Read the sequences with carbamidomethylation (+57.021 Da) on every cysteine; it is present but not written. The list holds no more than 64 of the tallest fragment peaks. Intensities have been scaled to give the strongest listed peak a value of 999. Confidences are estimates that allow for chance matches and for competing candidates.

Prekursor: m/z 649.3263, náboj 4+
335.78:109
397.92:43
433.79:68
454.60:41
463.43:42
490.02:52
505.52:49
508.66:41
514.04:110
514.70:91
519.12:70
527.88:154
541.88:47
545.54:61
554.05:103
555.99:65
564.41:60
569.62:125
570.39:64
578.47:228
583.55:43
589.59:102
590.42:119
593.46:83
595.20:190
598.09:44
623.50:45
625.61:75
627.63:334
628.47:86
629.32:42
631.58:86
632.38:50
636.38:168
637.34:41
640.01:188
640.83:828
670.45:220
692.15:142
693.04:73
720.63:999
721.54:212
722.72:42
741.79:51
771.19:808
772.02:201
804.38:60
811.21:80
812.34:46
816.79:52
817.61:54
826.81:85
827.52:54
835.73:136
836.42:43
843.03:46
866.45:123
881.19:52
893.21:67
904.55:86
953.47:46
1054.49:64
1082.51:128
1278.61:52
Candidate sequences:
1) LSHTWWNETGEFQALHALNALR - 0.99
Modified residues: none
Calculated monoisotopic mass: 2593.2826 Da
Explained intensity: 51%
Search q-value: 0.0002
Stretches of unproven order: L1-W6, A14-A17, L18-R22
Marked peaks: 490.02 y9²⁺; 554.05 y10²⁺; 627.63 y11²⁺; 692.15 y12²⁺; 720.63 y13²⁺; 771.19 y14²⁺; 514.70 y14³⁺; 811.21 b6; 463.43 b7²⁺; 1054.49 b8; 527.88 b8²⁺; 578.47 b9²⁺; 670.45 b17³⁺; 640.83 b16-H2O³⁺; 812.34 b6+i

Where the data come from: The material is from Magallana gigas. Conditions of this sample: material: gill mitochondria; extract: phosphoprotein-enriched mitochondrial proteins. Digestion enzyme: trypsin. Fragments were measured at unit resolution, so match them within 0.5 m/z.